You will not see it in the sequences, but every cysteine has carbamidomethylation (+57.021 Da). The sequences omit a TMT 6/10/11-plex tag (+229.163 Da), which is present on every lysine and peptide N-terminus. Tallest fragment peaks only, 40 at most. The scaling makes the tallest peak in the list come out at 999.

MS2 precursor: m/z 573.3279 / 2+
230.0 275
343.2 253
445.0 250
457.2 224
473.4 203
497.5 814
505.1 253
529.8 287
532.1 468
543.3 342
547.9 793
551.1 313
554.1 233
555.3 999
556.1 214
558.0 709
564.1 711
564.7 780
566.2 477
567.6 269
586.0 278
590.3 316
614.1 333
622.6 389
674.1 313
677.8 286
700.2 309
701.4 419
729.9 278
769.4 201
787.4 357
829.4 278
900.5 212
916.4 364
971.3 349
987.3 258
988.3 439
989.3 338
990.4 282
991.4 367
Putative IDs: {"SGASPASLAR": "confident"}
PTMs: only the fixed ones | Molecular formula: C45[13C]4H85N14[15N]O16 | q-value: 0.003 | Observed mass: 1144.641 Da | Residues the ladder does not order: G2-A3, P5-A6
Ions assigned:
  445.0 b3
  532.1 b4
  564.1 prec-H2O^2
  614.1 y6
  700.2 b6
  701.4 y7
  769.4 b7-H2O
  787.4 b7
  829.4 y9
  900.5 b8
  971.3 b9

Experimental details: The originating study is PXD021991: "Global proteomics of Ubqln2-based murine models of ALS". Organisms in this study: Homo sapiens and Mus musculus. Experimental condition: material: hippocampus; tmt channels: Ubqln2 knockout and wild type littermates mixed; method: TMT10-plex SPS-MS3, Orbitrap Fusion; fraction: 12. Digestion: trypsin. Fragmentation | CID. Expect fragment mass errors of up to 0.5 m/z.